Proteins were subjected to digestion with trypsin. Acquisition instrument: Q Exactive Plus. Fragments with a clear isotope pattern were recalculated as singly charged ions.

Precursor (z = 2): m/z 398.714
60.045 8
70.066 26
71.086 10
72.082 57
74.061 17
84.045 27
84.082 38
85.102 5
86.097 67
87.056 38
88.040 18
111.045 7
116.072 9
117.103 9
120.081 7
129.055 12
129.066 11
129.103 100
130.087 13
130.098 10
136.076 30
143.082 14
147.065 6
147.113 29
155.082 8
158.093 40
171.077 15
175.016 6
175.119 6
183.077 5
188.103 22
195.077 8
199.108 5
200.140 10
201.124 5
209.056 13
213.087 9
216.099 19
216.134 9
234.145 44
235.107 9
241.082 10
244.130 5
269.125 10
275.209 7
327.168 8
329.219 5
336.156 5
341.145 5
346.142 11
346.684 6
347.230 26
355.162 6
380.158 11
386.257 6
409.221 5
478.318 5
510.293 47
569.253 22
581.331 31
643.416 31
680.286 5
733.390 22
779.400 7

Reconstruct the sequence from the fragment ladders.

The neutral mass calculated from the precursor m/z 398.714 and charge 2+ is 795.413 Da.

y ions, from the C-terminus, starting at water plus a proton (19.018):
y1 147.113: +128.095 = K
y2 234.145: +87.032 = S
y3 347.230: +113.085 = L/I
y4 510.293: +163.063 = Y
y5 581.331: +71.038 = A
MH+ - last y ion: 215.09 = perhaps N + T, or Q + S (order unknown)

What the steps support is <gap 215.09>AYLSK; they leave the rest open. Leu and Ile weigh the same, so both are written L.

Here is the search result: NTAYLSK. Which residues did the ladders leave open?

215.09 = NT (calculated 215.091)
The whole peptide comes to 795.413 Da, against 795.413 measured.

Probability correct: 99%
Ions assigned:
imm S	60.05
imm T	74.06
imm K-NH3	84.08
imm L/I	86.10
a1	87.06
y1-H2O	129.10
y1-NH3	130.09
imm Y	136.08
y1	147.11
a2	188.10
b2	216.10
y2-H2O	216.13
y2	234.15
b3-H2O	269.13
y3-H2O	329.22
int TAY	336.16
y3	347.23
y4	510.29
y5	581.33